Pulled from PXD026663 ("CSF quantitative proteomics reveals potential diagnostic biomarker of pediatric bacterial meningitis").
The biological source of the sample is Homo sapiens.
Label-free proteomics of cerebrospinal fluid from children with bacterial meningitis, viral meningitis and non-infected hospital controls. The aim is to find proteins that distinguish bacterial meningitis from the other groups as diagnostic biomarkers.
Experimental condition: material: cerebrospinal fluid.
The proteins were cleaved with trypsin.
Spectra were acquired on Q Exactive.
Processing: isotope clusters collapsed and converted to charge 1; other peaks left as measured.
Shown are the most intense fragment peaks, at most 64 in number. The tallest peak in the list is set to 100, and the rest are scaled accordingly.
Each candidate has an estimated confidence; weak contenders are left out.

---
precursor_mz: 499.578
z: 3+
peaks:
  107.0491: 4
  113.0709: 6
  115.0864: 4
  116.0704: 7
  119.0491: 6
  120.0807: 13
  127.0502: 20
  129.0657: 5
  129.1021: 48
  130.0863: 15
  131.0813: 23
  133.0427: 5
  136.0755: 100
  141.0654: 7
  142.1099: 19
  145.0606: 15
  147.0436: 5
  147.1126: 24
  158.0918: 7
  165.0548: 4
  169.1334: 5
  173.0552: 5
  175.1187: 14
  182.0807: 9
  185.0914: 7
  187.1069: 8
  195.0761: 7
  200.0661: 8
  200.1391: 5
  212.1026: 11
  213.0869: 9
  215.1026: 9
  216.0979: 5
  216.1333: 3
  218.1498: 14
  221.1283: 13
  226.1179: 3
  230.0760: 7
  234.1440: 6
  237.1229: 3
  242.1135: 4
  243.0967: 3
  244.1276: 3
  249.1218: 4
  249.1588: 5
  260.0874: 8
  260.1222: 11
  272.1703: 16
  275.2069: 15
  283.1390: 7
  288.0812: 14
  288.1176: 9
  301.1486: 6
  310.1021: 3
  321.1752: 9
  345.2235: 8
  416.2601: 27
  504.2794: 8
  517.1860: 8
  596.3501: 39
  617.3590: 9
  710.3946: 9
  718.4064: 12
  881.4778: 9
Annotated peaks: y1-H2O 129.1021 | y1-NH3 130.0863 | a1 131.0813 | imm Y 136.0755 | y1 147.1126 | y3-NH3^2 187.1069 | int. GDG 230.0760 | y4-NH3^2 244.1276 | a2 260.1222 | y2 275.2069 | b2 288.1176 | y4 504.2794 | b5 517.1860 | y5 617.3590 | y6 718.4064 | y7 881.4778
Suggested sequence: [Carbamidomethyl]-TEGDGVYTLNDKK 0.65
Measured neutral mass: 1495.712 Da